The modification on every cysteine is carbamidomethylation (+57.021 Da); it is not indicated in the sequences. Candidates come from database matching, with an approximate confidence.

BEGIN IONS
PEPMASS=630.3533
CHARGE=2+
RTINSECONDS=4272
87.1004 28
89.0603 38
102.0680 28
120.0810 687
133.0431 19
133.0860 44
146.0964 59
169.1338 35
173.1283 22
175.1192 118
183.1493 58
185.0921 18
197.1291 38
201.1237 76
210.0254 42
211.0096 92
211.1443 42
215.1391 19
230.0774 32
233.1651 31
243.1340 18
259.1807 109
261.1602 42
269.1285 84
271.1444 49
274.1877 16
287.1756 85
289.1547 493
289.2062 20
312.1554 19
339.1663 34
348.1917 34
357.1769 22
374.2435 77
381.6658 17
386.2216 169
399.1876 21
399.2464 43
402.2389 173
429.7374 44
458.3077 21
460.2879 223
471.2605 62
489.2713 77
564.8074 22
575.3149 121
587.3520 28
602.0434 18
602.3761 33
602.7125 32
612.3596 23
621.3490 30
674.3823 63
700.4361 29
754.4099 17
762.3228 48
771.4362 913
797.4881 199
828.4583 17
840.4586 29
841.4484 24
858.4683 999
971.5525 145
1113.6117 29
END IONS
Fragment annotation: imm F 120.0810; PV-CO internal 169.1338; IS-CO internal 173.1283; y1 175.1192; SP internal 185.0921; PV internal 197.1291; IS internal 201.1237; a2 261.1602; b2-H2O 271.1444; y2 274.1877; b2 289.1547; PVD internal 312.1554; FIS internal 348.1917; a3 374.2435; y7++ 386.2216; SPVD internal 399.1876; b3 402.2389; y8++ 429.7374; y4 460.2879; b4-H2O 471.2605; b4 489.2713; y5 575.3149; parent-H2O++ 621.3490; y6 674.3823; y7-NH3 754.4099; y7 771.4362; y8-H2O 840.4586; y8-NH3 841.4484; y8 858.4683; y9 971.5525
Peptide candidates:
* [Formyl]-IFISPVDSVVR: 0.85
Mods: formylation on the N-terminus; Elemental formula: C58H94N14O17; Calculated monoisotopic mass: 1258.6921 Da; Precursor mass error: -0.1 ppm; Cleavages seen: 8 of 10; Source protein: Nitrogen regulatory protein P-II (glnB, Q55247); Taxon: Synechocystis sp.; Residues whose order the peaks leave open: I1-F2, S8-V9

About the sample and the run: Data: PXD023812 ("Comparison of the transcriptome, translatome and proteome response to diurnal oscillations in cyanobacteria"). The sample under study is from Synechocystis sp. PCC 6803 substr. GT-I. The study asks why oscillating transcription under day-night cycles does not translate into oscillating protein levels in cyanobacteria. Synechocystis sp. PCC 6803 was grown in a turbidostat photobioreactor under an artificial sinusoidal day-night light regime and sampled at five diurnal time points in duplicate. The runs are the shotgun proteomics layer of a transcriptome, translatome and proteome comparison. Sample details: strain: PCC 6803 substrain GT-I; material: cells; medium: BG-11; setting: turbidostat photobioreactor, artificial day-night light regime, 7% CO2. Proteins were subjected to digestion with trypsin. Mass spectrometer: Q Exactive HF. Fragmentation method: HCD.